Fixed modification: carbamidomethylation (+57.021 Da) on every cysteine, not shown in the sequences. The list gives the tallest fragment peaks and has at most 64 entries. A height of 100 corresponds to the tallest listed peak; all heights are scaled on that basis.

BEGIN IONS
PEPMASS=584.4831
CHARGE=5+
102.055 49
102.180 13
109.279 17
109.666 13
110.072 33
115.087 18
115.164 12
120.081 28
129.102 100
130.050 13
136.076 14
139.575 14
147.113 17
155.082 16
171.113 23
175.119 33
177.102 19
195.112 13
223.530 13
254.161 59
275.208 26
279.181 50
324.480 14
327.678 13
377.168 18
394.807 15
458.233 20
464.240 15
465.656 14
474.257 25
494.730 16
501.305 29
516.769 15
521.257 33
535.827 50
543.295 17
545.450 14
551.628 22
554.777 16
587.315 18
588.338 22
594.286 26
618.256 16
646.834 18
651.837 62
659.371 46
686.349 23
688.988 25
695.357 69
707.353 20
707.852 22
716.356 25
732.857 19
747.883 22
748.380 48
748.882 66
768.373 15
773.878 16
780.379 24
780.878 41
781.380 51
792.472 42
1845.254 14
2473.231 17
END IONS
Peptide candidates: unassigned
Precursor neutral mass: 2917.379 Da

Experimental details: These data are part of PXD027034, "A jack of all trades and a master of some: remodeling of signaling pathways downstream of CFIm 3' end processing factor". Organism of origin: Homo sapiens. Sample details: material: cultured cells (cell line). Source instrument: Q Exactive HF.